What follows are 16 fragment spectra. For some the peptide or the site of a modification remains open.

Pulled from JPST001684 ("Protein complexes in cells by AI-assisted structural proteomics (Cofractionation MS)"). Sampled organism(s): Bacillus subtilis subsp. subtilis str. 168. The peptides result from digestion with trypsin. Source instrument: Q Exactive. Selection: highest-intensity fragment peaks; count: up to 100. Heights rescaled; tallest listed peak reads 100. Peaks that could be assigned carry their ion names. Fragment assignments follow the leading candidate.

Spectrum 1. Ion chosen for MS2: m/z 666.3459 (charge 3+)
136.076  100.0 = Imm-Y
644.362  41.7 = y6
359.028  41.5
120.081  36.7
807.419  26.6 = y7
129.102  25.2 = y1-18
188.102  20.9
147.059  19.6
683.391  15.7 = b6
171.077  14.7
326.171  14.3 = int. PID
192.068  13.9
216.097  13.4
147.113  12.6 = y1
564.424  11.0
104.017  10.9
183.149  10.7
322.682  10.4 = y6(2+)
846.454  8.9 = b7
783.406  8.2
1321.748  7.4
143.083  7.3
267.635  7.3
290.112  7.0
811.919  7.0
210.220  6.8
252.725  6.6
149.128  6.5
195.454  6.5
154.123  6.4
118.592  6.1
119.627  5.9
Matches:
1. KLNPMVYC[+71.0371]GLYPIDTAK: very likely, 90%
From protein: Elongation factor 4 (lepA, P37949)
Protein's organism: Bacillus subtilis

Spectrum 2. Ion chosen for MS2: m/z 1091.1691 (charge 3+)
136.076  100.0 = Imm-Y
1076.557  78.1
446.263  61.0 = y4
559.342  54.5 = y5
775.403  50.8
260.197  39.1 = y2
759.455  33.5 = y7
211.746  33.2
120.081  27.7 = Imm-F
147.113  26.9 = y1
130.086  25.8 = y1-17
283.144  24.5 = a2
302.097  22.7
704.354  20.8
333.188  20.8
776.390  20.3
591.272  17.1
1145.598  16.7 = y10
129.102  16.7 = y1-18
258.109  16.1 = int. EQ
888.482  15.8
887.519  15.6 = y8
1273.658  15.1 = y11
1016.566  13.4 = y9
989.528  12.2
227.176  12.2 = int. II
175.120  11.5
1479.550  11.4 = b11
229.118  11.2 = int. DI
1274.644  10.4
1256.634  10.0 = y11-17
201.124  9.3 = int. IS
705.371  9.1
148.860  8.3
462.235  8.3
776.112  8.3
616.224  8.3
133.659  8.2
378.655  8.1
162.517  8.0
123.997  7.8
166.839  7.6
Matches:
1. FYFNEENEQYDISGYVQEEQSIIGELK: very likely, 90%
Calculated monoisotopic mass: 3270.4881 Da
Mass error: -0.8 ppm
From protein: GTPase HflX (hflX, P94478)
Protein's organism: Bacillus subtilis

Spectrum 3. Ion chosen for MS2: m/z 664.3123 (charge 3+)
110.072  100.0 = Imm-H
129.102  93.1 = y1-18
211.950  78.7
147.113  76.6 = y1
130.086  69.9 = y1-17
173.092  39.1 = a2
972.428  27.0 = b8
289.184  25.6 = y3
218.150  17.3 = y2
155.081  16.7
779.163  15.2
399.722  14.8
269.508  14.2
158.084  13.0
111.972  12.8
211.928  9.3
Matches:
1. EADIEREEHVNHQDAAK: very likely, 90%
Calculated monoisotopic mass: 1989.9140 Da
Mass error: +0.5 ppm
From protein: PTS system sucrose-specific EIIBC component (sacP, P05306)
Protein's organism: Bacillus subtilis

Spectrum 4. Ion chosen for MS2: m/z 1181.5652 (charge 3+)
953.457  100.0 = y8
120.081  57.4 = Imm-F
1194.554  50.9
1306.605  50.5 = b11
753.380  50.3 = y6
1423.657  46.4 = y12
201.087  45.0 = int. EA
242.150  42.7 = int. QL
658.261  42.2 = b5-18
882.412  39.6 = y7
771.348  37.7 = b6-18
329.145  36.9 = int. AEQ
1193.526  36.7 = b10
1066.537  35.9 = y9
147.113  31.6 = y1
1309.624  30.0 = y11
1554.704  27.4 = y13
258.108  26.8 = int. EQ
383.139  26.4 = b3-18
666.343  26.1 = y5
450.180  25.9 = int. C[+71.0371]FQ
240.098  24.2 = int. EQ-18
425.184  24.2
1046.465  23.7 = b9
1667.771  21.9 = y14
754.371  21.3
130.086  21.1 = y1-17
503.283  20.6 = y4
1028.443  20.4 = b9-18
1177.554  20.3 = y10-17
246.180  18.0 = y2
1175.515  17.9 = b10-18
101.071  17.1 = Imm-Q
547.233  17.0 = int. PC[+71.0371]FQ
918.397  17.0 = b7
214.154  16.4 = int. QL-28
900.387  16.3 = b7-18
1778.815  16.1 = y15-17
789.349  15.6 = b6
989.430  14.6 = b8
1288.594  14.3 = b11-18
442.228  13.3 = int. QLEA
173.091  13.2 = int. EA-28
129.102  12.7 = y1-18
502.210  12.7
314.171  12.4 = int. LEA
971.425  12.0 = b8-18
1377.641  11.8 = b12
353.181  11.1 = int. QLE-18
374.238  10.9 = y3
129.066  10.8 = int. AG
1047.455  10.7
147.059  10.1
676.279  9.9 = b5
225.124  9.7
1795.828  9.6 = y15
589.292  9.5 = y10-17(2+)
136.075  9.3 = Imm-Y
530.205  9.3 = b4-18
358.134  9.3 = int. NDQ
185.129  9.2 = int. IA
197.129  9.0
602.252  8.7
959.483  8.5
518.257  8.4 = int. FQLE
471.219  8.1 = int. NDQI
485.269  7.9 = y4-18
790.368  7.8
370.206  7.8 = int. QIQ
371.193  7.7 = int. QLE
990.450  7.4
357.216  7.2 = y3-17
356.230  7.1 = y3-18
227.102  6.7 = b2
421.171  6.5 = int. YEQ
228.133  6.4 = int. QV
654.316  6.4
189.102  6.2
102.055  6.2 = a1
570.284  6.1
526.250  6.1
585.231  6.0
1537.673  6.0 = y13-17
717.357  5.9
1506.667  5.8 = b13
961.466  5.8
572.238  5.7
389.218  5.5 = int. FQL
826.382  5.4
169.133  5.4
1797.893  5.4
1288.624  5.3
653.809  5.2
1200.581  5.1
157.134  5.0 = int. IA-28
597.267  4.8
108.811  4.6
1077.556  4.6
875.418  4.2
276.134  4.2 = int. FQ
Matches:
1. EPC[+71.0371]FQLEAGFIAEQIQLMNDQIAESYEQVK: very likely, 90%
From protein: Uncharacterized protein YslB (yslB, P42955)
Protein's organism: Bacillus subtilis

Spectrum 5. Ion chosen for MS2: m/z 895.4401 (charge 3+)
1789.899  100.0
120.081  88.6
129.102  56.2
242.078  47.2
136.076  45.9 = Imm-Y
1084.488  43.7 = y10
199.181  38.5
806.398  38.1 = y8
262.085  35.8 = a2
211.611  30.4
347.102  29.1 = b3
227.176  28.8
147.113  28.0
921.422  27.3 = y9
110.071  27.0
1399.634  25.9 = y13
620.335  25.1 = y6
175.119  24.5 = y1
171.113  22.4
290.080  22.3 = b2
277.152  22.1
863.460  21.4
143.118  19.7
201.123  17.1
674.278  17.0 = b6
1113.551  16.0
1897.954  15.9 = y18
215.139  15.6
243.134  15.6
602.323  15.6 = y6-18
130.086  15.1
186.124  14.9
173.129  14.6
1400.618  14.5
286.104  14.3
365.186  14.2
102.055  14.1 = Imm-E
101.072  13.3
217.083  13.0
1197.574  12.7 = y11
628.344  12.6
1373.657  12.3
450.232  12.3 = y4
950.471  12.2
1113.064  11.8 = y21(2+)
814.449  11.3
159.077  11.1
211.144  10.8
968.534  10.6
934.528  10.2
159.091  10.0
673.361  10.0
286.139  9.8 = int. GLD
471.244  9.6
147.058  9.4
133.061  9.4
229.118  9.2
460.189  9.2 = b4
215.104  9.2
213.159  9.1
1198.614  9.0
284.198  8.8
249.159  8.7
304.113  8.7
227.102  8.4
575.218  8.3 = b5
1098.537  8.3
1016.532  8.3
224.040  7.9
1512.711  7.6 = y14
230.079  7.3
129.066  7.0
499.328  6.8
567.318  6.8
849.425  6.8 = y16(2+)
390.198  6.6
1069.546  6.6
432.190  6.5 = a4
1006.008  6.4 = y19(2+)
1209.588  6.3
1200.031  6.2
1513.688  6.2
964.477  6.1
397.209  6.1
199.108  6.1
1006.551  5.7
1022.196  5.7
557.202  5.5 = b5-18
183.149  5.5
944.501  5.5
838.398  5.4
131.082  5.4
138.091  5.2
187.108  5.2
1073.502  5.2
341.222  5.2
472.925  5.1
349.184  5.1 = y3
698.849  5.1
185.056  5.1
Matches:
1. DC[+71.0371]GLDVISIGKISDIYDGEGITSSR: very likely, 90%
From protein: Phosphopentomutase (drm, P46353)
Protein's organism: Bacillus subtilis

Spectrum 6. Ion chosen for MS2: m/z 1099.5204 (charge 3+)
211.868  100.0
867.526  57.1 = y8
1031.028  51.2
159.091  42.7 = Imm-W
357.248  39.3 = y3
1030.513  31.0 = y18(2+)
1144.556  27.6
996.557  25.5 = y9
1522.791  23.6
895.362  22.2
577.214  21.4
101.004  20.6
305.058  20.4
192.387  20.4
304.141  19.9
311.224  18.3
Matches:
1. WDNDSTYIQNPPFFEEMSVEPGKVEPLK: toss-up, 60%
2. something unlisted: toss-up, 40%

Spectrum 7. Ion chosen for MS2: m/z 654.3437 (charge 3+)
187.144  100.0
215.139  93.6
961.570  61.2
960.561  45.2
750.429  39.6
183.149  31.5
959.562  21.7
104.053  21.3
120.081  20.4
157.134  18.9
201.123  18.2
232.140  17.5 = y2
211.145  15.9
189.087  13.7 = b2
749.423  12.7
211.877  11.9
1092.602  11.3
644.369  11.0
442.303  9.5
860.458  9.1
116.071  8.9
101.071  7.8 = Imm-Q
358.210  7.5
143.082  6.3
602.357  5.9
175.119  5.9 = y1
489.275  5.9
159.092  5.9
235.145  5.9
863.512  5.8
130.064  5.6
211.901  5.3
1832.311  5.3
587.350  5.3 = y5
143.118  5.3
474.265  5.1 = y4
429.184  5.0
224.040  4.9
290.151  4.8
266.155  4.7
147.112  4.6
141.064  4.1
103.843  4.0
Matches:
1. STVTAAIDELTSQGLLEGR: very likely, 90%
Calculated monoisotopic mass: 1960.0113 Da
Mass error: -1.0 ppm
From protein: Uncharacterized HTH-type transcriptional regulator YisV (yisV, Q796Q6)
Protein's organism: Bacillus subtilis

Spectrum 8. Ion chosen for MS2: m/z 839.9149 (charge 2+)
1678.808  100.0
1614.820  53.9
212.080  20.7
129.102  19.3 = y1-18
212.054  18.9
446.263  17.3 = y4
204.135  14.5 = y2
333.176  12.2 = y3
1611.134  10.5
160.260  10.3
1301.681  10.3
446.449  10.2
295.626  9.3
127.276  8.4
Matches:
1. RHM(ox)GTDYKVEIEGK: toss-up, 60%
2. something unlisted: toss-up, 40%

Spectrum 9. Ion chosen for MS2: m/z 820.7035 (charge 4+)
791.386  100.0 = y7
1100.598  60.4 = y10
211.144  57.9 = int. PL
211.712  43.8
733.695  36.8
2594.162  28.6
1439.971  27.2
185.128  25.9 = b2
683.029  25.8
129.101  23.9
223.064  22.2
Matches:
1. IALQELSAPLIPVFENITVMPLVGTIDTER: toss-up, 60%
2. something unlisted: toss-up, 40%

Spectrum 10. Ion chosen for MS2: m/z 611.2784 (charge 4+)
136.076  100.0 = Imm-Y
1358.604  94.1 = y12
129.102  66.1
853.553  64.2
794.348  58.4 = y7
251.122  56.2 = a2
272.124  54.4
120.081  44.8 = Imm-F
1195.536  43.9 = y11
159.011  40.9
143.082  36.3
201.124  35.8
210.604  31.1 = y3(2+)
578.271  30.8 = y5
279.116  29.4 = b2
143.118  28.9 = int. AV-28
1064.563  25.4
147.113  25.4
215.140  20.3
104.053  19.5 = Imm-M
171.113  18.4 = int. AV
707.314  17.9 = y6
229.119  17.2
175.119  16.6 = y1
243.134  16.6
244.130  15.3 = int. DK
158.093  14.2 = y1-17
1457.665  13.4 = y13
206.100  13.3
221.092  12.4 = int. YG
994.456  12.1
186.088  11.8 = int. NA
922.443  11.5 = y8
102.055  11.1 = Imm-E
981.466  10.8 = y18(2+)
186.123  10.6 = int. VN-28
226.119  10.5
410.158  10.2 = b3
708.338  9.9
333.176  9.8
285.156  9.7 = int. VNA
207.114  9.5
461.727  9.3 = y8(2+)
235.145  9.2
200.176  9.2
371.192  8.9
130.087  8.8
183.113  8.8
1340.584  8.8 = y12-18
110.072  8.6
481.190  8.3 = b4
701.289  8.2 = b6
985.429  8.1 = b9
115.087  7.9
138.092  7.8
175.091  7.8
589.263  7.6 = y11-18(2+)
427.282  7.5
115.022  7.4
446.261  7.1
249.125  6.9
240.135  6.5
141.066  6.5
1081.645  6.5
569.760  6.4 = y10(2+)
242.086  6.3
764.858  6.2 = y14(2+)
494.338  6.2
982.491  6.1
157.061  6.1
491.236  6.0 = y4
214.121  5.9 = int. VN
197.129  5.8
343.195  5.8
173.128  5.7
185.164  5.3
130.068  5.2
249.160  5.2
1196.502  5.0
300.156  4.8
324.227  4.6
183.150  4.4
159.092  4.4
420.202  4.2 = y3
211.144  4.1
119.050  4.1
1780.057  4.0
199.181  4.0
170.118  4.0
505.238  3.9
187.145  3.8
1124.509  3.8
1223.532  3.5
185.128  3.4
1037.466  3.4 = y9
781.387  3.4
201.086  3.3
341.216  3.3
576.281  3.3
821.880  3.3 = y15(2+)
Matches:
1. MFMAYGVNAVYGTDKSESAMNR: near certain, 99%
Calculated monoisotopic mass: 2441.0814 Da
Mass error: +1.3 ppm
From protein: NAD-dependent malic enzyme 1 (mleA, P54572)
Protein's organism: Bacillus subtilis

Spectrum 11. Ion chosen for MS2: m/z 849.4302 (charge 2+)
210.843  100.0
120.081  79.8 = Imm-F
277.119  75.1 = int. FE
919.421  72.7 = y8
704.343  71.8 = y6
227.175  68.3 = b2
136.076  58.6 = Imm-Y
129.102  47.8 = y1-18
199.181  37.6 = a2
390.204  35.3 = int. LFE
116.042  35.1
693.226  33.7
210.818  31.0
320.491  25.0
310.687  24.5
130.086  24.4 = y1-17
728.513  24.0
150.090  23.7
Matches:
1. ILFEIYNTPNC[+71.0371]TAK: toss-up, 60%
2. something unlisted: toss-up, 40%

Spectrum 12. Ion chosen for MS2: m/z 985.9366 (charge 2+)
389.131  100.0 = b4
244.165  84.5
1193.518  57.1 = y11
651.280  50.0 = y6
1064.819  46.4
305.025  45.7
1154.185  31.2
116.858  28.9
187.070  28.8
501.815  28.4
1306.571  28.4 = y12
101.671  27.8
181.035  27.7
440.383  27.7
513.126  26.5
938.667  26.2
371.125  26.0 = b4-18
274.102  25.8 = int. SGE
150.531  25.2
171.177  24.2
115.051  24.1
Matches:
1. DSGEIYIDGQEIGAC[+71.0371]DSK: toss-up, 60%
2. something unlisted: toss-up, 40%

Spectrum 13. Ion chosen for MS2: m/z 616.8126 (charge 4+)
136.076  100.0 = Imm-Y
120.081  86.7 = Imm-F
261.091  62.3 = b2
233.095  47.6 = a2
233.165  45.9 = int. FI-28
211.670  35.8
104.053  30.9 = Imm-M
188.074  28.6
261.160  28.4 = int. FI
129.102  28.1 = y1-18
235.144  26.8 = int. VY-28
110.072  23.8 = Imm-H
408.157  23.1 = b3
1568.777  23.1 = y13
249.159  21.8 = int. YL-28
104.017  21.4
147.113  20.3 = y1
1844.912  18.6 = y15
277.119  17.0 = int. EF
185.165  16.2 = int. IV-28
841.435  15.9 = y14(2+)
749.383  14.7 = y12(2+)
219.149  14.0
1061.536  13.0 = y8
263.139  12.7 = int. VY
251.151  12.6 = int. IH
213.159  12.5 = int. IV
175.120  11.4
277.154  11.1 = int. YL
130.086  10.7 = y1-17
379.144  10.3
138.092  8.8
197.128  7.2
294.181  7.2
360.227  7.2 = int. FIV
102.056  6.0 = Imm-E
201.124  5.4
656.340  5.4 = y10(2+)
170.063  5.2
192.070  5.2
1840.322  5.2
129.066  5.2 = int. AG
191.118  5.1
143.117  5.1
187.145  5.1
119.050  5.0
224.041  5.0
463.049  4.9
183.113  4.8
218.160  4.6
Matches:
1. MEFIVYLAGEIHSNWREEIK: very likely, 90%
Calculated monoisotopic mass: 2463.2257 Da
Mass error: -1.8 ppm
From protein: Uncharacterized protein YtoQ (ytoQ, O34305)
Protein's organism: Bacillus subtilis

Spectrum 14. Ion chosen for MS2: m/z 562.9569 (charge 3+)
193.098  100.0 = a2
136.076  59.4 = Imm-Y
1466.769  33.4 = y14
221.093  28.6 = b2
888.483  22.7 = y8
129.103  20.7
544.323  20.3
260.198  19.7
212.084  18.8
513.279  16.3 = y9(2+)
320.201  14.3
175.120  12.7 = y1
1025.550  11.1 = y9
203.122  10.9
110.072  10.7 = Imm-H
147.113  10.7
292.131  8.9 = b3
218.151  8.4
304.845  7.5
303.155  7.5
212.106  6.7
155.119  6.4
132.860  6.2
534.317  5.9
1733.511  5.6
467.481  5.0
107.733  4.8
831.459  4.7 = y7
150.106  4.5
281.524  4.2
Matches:
1. GYAAEGIHGDLTQAKR: very likely, 90%
Calculated monoisotopic mass: 1685.8485 Da
Mass error: +0.2 ppm
From protein: DEAD-box ATP-dependent RNA helicase CshA (cshA, P96614)
Protein's organism: Bacillus subtilis

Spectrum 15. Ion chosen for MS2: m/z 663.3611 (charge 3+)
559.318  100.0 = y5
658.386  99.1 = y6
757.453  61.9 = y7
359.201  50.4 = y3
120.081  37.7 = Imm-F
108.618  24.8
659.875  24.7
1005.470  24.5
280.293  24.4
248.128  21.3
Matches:
1. LGFTVGEADDLLVVTVPSR: very likely, 90%
Calculated monoisotopic mass: 1987.0626 Da
Mass error: -0.6 ppm
From protein: Phenylalanine--tRNA ligase beta subunit (pheT, P17922)
Protein's organism: Bacillus subtilis

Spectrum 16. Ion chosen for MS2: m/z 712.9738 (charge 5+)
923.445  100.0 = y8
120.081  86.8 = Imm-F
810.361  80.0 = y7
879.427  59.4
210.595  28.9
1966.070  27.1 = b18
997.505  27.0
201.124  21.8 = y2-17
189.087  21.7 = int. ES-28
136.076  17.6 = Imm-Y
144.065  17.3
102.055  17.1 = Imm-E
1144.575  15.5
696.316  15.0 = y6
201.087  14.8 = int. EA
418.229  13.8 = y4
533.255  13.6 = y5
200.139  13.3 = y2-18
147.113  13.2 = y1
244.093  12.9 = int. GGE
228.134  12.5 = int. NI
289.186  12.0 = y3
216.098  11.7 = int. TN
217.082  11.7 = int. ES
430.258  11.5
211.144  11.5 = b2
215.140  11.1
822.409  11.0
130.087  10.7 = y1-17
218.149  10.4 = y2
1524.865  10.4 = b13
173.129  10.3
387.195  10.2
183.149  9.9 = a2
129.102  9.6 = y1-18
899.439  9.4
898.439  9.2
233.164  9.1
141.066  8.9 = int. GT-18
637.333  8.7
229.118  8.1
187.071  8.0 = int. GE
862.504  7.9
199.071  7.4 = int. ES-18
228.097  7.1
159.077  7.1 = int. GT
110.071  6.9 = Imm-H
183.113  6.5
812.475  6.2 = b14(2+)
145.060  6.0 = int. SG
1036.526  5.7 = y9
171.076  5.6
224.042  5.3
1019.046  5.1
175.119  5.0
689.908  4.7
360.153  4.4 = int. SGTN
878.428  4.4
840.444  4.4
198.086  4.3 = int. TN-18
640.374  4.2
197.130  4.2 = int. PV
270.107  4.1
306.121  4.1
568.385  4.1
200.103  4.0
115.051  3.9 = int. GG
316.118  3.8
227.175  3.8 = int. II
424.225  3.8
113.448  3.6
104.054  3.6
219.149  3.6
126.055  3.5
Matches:
1. IPVDKLPHLQHVFVVGGEAESGTNIINYDEAAK: very likely, 90%
Calculated monoisotopic mass: 3559.8311 Da
Mass error: +0.4 ppm
From protein: Acetyl-coenzyme A synthetase (acsA, P39062)
Protein's organism: Bacillus subtilis